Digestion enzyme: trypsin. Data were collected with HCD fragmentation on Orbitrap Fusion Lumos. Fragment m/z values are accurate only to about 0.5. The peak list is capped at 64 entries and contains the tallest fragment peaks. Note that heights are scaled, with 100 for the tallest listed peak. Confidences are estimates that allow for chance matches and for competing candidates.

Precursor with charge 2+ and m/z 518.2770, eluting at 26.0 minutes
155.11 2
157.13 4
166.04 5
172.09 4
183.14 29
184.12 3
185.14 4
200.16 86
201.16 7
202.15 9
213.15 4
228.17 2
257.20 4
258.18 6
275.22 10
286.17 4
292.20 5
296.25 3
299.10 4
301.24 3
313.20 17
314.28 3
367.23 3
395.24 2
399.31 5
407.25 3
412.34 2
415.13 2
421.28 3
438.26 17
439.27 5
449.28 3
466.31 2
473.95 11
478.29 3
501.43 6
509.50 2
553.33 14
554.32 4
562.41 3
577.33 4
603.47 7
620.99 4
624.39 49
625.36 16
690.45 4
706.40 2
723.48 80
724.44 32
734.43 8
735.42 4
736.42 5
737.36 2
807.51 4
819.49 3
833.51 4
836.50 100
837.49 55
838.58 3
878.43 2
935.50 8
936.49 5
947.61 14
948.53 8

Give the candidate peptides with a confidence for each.
AQIVADYQK (confident)

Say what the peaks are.
a2 172.09; b2-17 183.14; b2 200.16; y2-18 257.20; y2-17 258.18; y2 275.22; b3-17 296.25; b3 313.20; b4-17 395.24; b4 412.34; y3-17 421.28; y3 438.26; y3 iso1 439.27; b5-17 466.31; y8-18^2 473.95; y4 553.33; y4 iso1 554.32; y5 624.39; y5 iso1 625.36; y6-17 706.40; y6 723.48; y6 iso1 724.44; y7-17 819.49; y7 836.50; y7 iso1 837.49; y8-17 947.61; y8-17 iso1 948.53

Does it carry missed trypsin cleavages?
It has none.

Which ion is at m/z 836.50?
The peak at m/z 836.50 is assigned to y7, which represents the last 7 residues (IVADYQK), charge 1+.

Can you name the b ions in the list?
b2, b3 and b4.

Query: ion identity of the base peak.
The ion y7 accounts for m/z 836.50: the last 7 residues (IVADYQK), charge 1+.